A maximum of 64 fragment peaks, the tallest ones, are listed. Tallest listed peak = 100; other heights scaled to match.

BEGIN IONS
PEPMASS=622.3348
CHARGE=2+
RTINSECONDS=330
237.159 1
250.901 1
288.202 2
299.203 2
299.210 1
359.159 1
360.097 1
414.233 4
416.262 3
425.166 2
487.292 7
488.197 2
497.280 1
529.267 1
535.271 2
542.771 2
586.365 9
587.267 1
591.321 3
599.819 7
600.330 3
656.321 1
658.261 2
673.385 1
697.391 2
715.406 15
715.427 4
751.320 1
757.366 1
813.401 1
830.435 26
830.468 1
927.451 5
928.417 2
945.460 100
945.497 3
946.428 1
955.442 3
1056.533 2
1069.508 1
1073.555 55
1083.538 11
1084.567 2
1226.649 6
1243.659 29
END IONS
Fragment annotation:
945.460	y8
1073.555	y9
1243.659	precursor
830.435	y7
715.406	y6
586.365	y5
487.292	y4
927.451	y8-H2O
414.233	b3
416.262	y3
488.197	internal KDDE
697.391	y6-H2O
288.202	y2
1056.533	y9-NH3
535.271	b9^2+
813.401	y7-NH3
757.366	b6
299.210	b2
529.267	b4
Likeliest peptide: (cam)-LKDDEVAQLR
Confidence in the match: 85%
Modified residues: carbamidomethylation on the N-terminus | Chemical formula: C52H90N16O19 | Monoisotopic mass: 1242.6568 Da | Backbone bonds with an ion: 9 of 9 | From protein: L-lactate dehydrogenase B chain (Ldhb, P16125) | Protein positions: 309-318 | Species: Mus musculus

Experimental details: Taxon: Mus musculus. The sample: material: sperm; genotype: wild type; extract: urea lysate, trypsin digest. Proteins were cut into peptides with trypsin. Spectrometer: timsTOF Pro.